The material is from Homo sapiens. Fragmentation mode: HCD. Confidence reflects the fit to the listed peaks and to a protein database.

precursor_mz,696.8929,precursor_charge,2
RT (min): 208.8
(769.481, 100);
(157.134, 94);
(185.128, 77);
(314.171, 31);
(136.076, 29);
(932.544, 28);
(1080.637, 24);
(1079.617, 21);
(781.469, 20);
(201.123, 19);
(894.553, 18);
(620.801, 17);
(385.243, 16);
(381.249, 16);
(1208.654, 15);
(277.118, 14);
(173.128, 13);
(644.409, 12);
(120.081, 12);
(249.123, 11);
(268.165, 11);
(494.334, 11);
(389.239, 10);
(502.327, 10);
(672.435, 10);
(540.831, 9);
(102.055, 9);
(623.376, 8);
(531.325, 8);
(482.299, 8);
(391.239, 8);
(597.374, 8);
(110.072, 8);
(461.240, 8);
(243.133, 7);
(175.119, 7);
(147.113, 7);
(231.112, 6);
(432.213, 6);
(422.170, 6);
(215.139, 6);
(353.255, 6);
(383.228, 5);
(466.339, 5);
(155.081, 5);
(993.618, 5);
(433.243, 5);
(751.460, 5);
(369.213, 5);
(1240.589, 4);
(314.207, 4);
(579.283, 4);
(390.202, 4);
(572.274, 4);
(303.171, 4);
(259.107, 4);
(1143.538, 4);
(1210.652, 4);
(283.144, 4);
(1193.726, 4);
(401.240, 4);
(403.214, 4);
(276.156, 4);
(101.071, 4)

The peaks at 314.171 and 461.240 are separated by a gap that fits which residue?
gap=147.069; residue=phenylalanine (F); residue mass=147.068

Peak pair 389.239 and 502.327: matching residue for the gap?
The gap is 113.088, which matches leucine or isoleucine (L/I), residue mass 113.084.

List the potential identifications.
ALEFYPGLLLEK
Probability correct: 0.99
Other possibilities: none

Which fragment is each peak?
  102.06 E immonium
  120.08 F immonium
  136.08 Y immonium
  147.11 y1
  155.08 int PG
  157.13 a2
  185.13 b2
  215.14 int LE-CO
  243.13 int LE
  249.12 int EF-CO
  259.11 int EF-H2O
  268.17 int PGL
  276.16 y2
  277.12 int EF
  314.17 b3
  381.25 int PGLL
  385.24 y7++
  389.24 y3
  390.20 int LEF
  433.24 a4
  461.24 b4
  494.33 int PGLLL
  502.33 y4
  623.38 int PGLLLE
  672.44 y6
  769.48 y7
  932.54 y8
  1079.62 y9
  1208.65 y10
Further peaks fit a co-eluting peptide: SLISVIHLITAAR (2+), giving y1 175.12, b2 201.12, b3 314.21, b4 401.24, y5 531.33, y6 644.41, y7 781.47, y8 894.55, y9 993.62